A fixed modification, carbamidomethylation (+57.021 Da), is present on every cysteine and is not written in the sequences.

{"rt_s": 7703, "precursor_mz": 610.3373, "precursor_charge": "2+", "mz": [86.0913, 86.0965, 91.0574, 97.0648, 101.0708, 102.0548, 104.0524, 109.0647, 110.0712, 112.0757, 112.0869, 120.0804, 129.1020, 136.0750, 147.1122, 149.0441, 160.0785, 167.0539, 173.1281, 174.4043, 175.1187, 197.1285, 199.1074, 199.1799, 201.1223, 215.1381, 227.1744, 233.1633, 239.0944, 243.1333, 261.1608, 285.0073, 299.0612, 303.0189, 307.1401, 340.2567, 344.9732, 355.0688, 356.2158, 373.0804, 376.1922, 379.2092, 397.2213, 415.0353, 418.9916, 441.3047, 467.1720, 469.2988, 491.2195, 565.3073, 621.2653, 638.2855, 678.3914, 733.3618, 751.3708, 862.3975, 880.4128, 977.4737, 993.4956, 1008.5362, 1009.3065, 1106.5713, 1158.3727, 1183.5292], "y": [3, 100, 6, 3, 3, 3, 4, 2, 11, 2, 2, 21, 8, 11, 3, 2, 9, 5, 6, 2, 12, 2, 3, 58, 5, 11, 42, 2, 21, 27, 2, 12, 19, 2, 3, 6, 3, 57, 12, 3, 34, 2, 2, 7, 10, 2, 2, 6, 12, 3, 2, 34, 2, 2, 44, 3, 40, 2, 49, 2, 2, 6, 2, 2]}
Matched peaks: 175.12 y1+ +R, 376.19 y3+ +SN, 491.22 y4+ +D, 638.29 y5+ +F, 751.37 y6+ +L, 880.41 y7+ +E, 993.50 y8+ +L, 1106.57 y9+ +L, 227.17 b2+ +LL, 340.26 b3+ +L, 469.30 b4+ +E, 621.27 y5-NH3+, 733.36 y6-H2O+, 862.40 y7-H2O+, 199.18 a2+, 441.30 a4+, 215.14 internal LE-CO, 233.16 internal LF-CO, 243.13 internal LE, 261.16 internal LF, 356.22 internal LLE, 86.10 immonium L/I, 102.05 immonium E, 112.09 immonium R-NH3, 120.08 immonium F
Proposed peptide: LLLELFDSNR (confidence 99%)
Molecular formula: C55H90N14O17
Calculated monoisotopic mass: 1218.6608 Da
Precursor error: -0.6 ppm
Intensity explained: 68%
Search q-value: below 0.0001
Source protein: E3 ubiquitin-protein ligase (MEDL_45704, A0A8S3TH29)
Residues: 92-101
Measured neutral mass: 1218.660 Da

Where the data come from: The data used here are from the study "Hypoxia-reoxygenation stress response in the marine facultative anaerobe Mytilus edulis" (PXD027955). Source organism: Mytilus edulis. Conditions of this sample: material: digestive gland mitochondria; extract: phosphoprotein enrichment; treatment: hypoxia-reoxygenation (10 min anoxia, 15 min reoxygenation). Proteolysis: trypsin. The experiment used Q Exactive as its mass spectrometer.